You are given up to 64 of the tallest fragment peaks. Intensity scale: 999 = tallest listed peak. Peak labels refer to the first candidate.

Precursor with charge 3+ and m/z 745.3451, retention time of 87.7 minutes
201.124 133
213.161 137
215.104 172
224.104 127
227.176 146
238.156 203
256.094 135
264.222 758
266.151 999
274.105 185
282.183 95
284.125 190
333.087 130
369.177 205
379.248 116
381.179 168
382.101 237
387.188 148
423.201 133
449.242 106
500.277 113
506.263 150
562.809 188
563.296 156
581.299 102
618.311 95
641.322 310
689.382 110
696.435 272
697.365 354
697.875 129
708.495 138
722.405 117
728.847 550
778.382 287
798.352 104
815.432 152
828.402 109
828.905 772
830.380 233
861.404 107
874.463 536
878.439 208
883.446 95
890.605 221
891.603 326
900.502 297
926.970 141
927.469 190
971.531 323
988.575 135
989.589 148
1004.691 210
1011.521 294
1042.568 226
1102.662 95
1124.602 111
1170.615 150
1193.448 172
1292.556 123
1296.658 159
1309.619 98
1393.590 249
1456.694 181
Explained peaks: 264.222 -> y2; 379.248 -> y3; 689.382 -> y5; 874.463 -> y7; 1011.521 -> y8; 506.263 -> y8 2+; 1124.602 -> y9; 562.809 -> y9 2+; 1296.658 -> y11; 1456.694 -> y12; 728.847 -> y12 2+; 778.382 -> y13 2+; 828.905 -> y14 2+; 878.439 -> y15 2+; 926.970 -> y16 2+; 618.311 -> y16 3+; 215.104 -> b2; 382.101 -> b3; 284.125 -> b3-H3PO4; 381.179 -> b4-H3PO4; 581.299 -> b6-H3PO4; 333.087 -> internal C[Carbamidomethyl]GD; 423.201 -> internal GDIH; 927.469 -> y16 2+ M+1
Candidate: VDS[Phospho]PVTVC[Carbamidomethyl]GDIHGQFYDLK[Label:2H(4)] (almost certain, 99%)
Modifications: phosphorylation on S3, carbamidomethylation on C8 and a SILAC label on K19
Calculated monoisotopic mass: 2233.0064 Da
Mass error: +3.1 ppm
Intensity explained: 43%
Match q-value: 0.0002
Source protein: Serine/threonine-protein phosphatase 4 catalytic subunit (PPP4C, P60510)
Order taken from the database: V1-D2, G9-D10, G13-Q14, F15-Y16, L18-K19

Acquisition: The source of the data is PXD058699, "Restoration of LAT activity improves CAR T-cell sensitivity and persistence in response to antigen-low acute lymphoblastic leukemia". Organism(s): Homo sapiens. Conditions of this sample: strain: Jurkat (CD22BBz CAR clone) co-incubated with NALM6; material: cells; time: 15 min co-incubation; extract: phosphopeptides (TiO2 and Fe-NTA enrichment); fraction: high pH fraction 11. The enzyme used for digestion was trypsin. Note that the data were acquired on Q Exactive HF-X with HCD fragmentation.